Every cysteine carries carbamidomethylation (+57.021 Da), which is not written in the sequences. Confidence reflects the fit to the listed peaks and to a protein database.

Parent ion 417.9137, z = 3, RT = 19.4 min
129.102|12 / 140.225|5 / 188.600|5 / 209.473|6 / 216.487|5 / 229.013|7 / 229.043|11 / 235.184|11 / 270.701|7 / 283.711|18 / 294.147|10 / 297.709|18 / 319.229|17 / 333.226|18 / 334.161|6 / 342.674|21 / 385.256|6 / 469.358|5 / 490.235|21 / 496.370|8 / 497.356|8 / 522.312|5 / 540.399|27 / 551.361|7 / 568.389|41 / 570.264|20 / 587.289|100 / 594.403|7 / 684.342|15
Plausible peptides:
1) KRIVAPPGGRSN, 0.90
Modified residues: none
Molecular formula: C53H94N20O15
Calculated mass: 1250.7208 Da
Share of listed intensity explained: 68%
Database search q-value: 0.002
Protein's organism: Homo sapiens
Observed mass: 1250.719 Da
Cleavage: one end was not made by the enzyme
Peak assignments: y3++ at 188.60 | y6++ at 294.15 | b6++ at 333.23 | y7-NH3++ at 334.16 | y7++ at 342.67 | a4 at 469.36 | y5 at 490.24 | b4 at 497.36 | a5 at 540.40 | b5-NH3 at 551.36 | b5 at 568.39 | y6-NH3 at 570.26 | y6 at 587.29 | y7 at 684.34

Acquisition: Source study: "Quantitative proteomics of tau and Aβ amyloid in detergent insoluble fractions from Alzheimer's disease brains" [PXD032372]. The origin of the sample is Homo sapiens. Conditions of this sample: material: frontal cortex; clinical group: Alzheimer's disease. Proteins were subjected to digestion with Lys-N. MS instrument: Orbitrap Eclipse | fragmentation: HCD.